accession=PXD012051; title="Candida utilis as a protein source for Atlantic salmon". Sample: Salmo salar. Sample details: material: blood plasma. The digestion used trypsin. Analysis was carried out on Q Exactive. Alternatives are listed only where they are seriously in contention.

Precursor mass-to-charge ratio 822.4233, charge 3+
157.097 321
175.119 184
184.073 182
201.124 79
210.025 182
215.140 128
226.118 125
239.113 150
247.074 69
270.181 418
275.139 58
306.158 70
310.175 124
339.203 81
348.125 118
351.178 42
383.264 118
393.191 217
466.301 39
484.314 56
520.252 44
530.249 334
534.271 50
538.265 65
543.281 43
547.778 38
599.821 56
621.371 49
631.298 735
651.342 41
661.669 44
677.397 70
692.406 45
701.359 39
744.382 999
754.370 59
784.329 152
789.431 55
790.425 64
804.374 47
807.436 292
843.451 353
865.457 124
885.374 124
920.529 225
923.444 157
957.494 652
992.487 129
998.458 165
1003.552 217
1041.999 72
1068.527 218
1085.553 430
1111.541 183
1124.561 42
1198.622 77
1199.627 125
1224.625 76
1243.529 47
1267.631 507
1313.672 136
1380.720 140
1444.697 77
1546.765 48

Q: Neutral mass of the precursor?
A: 2464.248 Da, from (m/z − 1.00728) × 3.

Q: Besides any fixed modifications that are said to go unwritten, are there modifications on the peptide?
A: Yes. What should be reported: carbamylation on the N-terminus.

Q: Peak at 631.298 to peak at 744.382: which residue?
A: That is a gap of 113.084, so it matches leucine or isoleucine (L/I) (residue mass 113.084).

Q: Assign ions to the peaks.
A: 175.12 y1 +R, 306.16 y2 +M, 393.19 y3 +S, 530.25 y4 +H, 631.30 y5 +T, 744.38 y6 +I, 843.45 y7 +V, 957.49 y8 +N, 1085.55 y9 +Q, 543.28 y9++, 599.82 y10++ +I, 1313.67 y11 +D, 1444.70 y12 +M, 1042.00 y18++, 157.10 b1 +[+43.0058]-I, 270.18 b2 +I, 383.26 b3 +L, 484.31 b4 +T, 621.37 b5 +H, 692.41 b6 +A, 807.44 b7 +D, 920.53 b8 +L, 1267.63 b11 +TMD, 1380.72 b12 +I, 1068.53 y9-NH3, 534.27 y9-H2O++, 466.30 b4-H2O, 789.43 b7-H2O, 1003.55 b9-H2O, 215.14 LT internal, 239.11 TH internal, 247.07 MD internal

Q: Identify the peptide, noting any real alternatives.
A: [+43.0058]-IILTHADLTMDIQNVITHSMR
Probability correct: 0.85

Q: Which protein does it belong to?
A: Apolipoprotein B-100 isoform X1 (apobb.1, A0A1S3M8X5), residues 3390 to 3410 (not unique: other genes encoding it, 1).

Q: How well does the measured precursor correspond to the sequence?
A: The error is -3.5 ppm relative to the theoretical m/z of 822.4262.

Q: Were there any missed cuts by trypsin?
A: It has none.